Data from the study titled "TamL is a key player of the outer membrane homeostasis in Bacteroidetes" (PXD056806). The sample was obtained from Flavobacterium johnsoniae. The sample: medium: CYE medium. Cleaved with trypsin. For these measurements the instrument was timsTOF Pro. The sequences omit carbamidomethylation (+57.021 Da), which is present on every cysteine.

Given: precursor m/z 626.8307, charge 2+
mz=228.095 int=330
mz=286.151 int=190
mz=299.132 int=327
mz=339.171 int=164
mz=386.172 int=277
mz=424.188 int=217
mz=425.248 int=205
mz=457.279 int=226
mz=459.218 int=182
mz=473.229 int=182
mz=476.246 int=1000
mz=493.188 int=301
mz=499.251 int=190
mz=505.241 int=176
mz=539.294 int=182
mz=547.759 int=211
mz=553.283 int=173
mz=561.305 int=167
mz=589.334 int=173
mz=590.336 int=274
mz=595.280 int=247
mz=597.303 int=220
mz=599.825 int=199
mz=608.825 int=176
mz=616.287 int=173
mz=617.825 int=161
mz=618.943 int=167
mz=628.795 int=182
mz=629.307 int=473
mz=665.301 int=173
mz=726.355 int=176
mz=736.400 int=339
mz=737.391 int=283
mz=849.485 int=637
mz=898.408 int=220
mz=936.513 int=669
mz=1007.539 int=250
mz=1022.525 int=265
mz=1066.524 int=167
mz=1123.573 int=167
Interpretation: TGSASLFLGNGTK (confident, 99%)
PTMs: none
Calculated mass: 1251.6459 Da
Mass error: +0.7 ppm
Share of listed intensity explained: 45%
From protein: Multicopper oxidase, type 3 (Fjoh_0192, A5FNJ2)
Protein's organism: Flavobacterium johnsoniae
Explained peaks:
mz=228.095 int=330 b3-H2O
mz=286.151 int=190 unassigned
mz=299.132 int=327 b4-H2O
mz=339.171 int=164 unassigned
mz=386.172 int=277 b5-H2O
mz=424.188 int=217 unassigned
mz=425.248 int=205 y8++
mz=457.279 int=226 unassigned
mz=459.218 int=182 y5-NH3
mz=473.229 int=182 unassigned
mz=476.246 int=1000 y5
mz=493.188 int=301 unassigned
mz=499.251 int=190 b6-H2O
mz=505.241 int=176 unassigned
mz=539.294 int=182 unassigned
mz=547.759 int=211 unassigned
mz=553.283 int=173 unassigned
mz=561.305 int=167 unassigned
mz=589.334 int=173 y6
mz=590.336 int=274 unassigned
mz=595.280 int=247 unassigned
mz=597.303 int=220 unassigned
mz=599.825 int=199 unassigned
mz=608.825 int=176 unassigned
mz=616.287 int=173 unassigned
mz=617.825 int=161 parent-H2O++
mz=618.943 int=167 unassigned
mz=628.795 int=182 unassigned
mz=629.307 int=473 unassigned
mz=665.301 int=173 unassigned
mz=726.355 int=176 unassigned
mz=736.400 int=339 y7
mz=737.391 int=283 unassigned
mz=849.485 int=637 y8
mz=898.408 int=220 unassigned
mz=936.513 int=669 y9
mz=1007.539 int=250 y10
mz=1022.525 int=265 unassigned
mz=1066.524 int=167 unassigned
mz=1123.573 int=167 unassigned